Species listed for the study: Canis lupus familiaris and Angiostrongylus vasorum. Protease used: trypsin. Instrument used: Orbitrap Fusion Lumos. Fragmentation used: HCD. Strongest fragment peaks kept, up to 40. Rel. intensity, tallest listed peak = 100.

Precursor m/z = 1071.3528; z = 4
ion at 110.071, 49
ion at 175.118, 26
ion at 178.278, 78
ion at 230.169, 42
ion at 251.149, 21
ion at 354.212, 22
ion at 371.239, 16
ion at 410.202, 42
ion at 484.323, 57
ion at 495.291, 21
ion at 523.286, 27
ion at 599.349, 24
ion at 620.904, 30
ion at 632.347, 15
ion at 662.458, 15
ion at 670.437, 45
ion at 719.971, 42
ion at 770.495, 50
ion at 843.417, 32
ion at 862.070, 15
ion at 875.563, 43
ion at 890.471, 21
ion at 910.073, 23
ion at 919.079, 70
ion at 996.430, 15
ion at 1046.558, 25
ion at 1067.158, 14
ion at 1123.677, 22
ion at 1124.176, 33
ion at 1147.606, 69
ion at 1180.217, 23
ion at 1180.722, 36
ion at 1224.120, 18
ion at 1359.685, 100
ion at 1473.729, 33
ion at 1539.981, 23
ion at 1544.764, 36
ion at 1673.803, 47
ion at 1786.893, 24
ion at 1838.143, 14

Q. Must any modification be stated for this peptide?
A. Yes. Modification(s): a TMT 6/10/11-plex tag on K6 and a TMT 6/10/11-plex tag on K7.

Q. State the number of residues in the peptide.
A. Residues: 35.

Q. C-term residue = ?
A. Arginine, symbol R.

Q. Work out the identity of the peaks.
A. 110.071 [imm H], 175.118 [y1], 230.169 [tag ion], 251.149 [internal-LH], 410.202 [internal-PPTN], 523.286 [internal-PPTNL], 620.904 [b7^2], 670.437 [b8^2], 719.971 [b9^2], 770.495 [b10^2], 875.563 [b12^2], 890.471 [y7], 910.073 [b13-18^2], 919.079 [b13^2], 1046.558 [y9], 1123.677 [b17^2], 1124.176 [b17^2 iso1], 1147.606 [y10], 1180.217 [b18^2], 1180.722 [b18^2 iso1], 1359.685 [y12], 1473.729 [y13], 1539.981 [b10], 1544.764 [y14], 1673.803 [y15], 1786.893 [y16]

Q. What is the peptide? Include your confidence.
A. DTPIVK(+229.16)K(+229.16)VVTPLSPPTNLHLEANPDTGVLTVSWER
Estimated probability: 99%